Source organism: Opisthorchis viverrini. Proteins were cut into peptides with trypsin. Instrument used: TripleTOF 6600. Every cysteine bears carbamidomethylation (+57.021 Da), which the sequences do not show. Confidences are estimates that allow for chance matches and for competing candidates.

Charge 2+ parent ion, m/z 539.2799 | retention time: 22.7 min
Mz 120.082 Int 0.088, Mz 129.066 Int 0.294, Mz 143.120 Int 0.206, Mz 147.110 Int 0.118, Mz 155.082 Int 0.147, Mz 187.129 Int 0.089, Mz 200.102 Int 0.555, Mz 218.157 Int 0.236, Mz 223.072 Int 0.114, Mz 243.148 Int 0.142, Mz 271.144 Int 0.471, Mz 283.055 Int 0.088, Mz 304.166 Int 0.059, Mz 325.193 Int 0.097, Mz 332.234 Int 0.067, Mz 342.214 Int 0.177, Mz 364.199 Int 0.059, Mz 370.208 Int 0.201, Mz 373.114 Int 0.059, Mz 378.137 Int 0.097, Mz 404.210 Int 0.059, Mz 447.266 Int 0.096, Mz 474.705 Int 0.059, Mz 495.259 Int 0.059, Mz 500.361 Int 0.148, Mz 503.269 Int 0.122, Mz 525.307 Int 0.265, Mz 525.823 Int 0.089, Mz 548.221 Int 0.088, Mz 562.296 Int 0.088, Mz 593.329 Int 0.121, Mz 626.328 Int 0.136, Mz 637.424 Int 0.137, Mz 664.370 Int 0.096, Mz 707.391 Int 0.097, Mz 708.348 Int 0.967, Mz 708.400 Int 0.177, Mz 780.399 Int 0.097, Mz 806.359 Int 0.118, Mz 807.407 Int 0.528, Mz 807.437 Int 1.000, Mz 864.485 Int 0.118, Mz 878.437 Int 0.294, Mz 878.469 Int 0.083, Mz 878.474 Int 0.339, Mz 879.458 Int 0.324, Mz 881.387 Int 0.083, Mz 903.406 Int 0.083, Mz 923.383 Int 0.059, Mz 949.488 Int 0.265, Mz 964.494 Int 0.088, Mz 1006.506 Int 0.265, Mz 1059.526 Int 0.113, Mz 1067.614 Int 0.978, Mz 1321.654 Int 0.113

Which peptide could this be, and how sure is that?
AGAAVDDFIAK
Conf.: confident, 99%

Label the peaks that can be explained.
120.082 -> imm F, 129.066 -> b2, 147.110 -> y1, 200.102 -> b3, 218.157 -> y2, 243.148 -> a4, 271.144 -> b4, 342.214 -> a5, 370.208 -> b5, 404.210 -> y7 2+, 495.259 -> y10-NH3 2+, 593.329 -> y5, 708.348 -> y6, 807.437 -> y7, 878.469 -> y8, 949.488 -> y9, 1006.506 -> y10

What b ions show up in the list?
b2, b3, b4 and b5.

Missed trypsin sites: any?
The peptide contains none.

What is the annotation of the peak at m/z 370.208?
The peak at m/z 370.208 is the ion b5, which here means the first 5 residues (AGAAV), charge 1+.